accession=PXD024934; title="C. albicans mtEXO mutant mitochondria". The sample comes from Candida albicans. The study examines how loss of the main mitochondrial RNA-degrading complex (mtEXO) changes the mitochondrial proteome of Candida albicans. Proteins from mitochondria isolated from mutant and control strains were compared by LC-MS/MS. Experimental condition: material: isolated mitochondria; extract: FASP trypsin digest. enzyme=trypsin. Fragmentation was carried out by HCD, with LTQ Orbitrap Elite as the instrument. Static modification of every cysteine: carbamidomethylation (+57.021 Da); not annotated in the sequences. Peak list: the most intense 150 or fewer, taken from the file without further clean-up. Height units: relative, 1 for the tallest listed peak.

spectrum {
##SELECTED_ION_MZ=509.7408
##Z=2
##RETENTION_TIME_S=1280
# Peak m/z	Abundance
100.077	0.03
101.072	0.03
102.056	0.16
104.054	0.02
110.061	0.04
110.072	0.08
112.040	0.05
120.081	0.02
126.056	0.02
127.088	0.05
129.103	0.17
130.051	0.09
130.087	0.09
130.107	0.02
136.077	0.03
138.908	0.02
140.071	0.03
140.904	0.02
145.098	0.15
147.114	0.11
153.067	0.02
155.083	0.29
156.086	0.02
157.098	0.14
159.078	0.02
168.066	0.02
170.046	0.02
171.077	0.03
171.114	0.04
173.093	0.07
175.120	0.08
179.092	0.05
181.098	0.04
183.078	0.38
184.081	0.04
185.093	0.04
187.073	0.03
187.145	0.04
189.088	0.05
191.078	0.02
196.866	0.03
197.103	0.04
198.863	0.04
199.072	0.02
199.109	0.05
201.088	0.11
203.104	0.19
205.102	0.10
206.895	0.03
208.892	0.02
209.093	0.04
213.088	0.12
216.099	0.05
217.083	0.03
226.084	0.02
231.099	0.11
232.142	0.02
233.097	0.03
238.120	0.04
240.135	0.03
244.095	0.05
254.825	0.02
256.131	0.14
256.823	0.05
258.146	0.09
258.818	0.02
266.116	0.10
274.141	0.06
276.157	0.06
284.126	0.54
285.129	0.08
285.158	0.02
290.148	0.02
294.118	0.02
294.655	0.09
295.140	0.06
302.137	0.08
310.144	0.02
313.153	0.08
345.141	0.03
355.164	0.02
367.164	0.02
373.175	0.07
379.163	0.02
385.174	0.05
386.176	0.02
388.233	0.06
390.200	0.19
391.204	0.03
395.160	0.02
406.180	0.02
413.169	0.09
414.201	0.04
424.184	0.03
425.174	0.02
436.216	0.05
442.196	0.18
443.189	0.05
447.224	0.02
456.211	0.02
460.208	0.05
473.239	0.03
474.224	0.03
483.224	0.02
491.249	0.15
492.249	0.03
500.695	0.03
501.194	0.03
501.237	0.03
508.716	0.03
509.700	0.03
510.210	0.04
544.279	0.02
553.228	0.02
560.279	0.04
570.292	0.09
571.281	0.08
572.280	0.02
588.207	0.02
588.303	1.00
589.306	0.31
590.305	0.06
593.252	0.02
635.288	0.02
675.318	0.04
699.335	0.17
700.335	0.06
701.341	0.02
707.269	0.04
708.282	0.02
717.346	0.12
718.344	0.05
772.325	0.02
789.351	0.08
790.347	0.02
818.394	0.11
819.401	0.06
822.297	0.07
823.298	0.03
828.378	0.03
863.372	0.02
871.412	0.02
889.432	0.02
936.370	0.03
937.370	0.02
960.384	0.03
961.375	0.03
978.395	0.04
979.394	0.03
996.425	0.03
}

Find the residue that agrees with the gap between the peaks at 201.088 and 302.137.
The residue mass of threonine (T) is 101.048, which matches the gap of 101.049.

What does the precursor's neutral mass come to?
Neutral mass: 1017.467 Da; formula: (m/z − 1.00728) × 2.

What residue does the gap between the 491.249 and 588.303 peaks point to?
Spacing 97.054 -> proline (P), residue mass 97.053.

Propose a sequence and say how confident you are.
(+42.01)-SATEPTNEK
Confidence in the match: secure

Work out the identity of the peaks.
a1 = 102.056, y1-H2O = 129.103, b1 = 130.051, y1-NH3 = 130.087, y1-H2O iso1 = 130.107, y1 = 147.114, internal PT-CO = 171.114, a2 = 173.093, internal PT-H2O = 181.098, b2-H2O = 183.078, b2-H2O iso1 = 184.081, internal PT = 199.109, b2 = 201.088, internal TE-CO = 203.104, internal TE-H2O = 213.088, internal TN = 216.099, internal NE-H2O = 226.084, internal TE = 231.099, internal NE = 244.095, y2-H2O = 258.146, a3 = 274.141, y2 = 276.157, b3-H2O = 284.126, b3-H2O iso1 = 285.129, y5²⁺ = 294.655, internal PTN-H2O = 295.140, b3 = 302.137, internal PTN = 313.153, internal TNE = 345.141, y3-NH3 = 373.175, y3 = 390.200, y3 iso1 = 391.204, b4-H2O = 413.169, y8-H2O²⁺ = 436.216, internal EPTN = 442.196, y4-H2O = 473.239, y4-NH3 = 474.224, y4 = 491.249, y4 iso1 = 492.249, y5-H2O = 570.292, y5-NH3 = 571.281, y5-NH3 iso1 = 572.280, y5 = 588.303, y5 iso1 = 589.306, y5 iso2 = 590.305, y6-H2O = 699.335, y6-H2O iso1 = 700.335, y6-H2O iso2 = 701.341, y6 = 717.346, y6 iso1 = 718.344, y7 = 818.394, y7 iso1 = 819.401, y8 = 889.432

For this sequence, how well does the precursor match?
Calc. m/z 509.7380, error +5.5 ppm.

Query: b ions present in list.
b1, b2 and b3.

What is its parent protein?
Plasma membrane ATPase 1 (PMA1, P28877), residues 2 to 10.

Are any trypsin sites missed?
Zero missed sites.